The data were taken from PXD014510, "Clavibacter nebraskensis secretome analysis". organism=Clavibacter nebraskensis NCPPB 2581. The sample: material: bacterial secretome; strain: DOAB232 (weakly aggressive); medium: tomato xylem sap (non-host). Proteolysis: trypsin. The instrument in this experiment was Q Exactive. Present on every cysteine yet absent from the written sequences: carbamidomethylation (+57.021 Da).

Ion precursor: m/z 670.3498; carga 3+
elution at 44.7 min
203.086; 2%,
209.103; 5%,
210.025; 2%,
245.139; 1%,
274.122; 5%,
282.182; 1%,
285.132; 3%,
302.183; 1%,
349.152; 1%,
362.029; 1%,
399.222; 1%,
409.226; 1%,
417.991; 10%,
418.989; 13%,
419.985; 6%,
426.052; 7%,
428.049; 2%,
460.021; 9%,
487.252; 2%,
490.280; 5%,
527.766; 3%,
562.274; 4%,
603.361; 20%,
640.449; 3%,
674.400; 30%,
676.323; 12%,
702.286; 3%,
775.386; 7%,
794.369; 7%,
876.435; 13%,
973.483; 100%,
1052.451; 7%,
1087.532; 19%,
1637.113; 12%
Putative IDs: {"HAPAILAFTNPTVNSYHR": 0.99}
Intensity explained: 69%
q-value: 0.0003
Protein match: Glutamine synthetase (glnA1, A0AAI9EKD2)
Residues: 308-325
Protein's organism: Clavibacter nebraskensis
Measured neutral mass: 2008.028 Da
Annotation: 973.483 = y8, 674.400 = b7, 603.361 = b6, 1087.532 = y9, 876.435 = y7, 676.323 = y5, 775.386 = y6, 209.103 = b2, 490.280 = b5, 562.274 = y4, 487.252 = y8^2, 282.182 = internal PAI, 302.183 = b6^2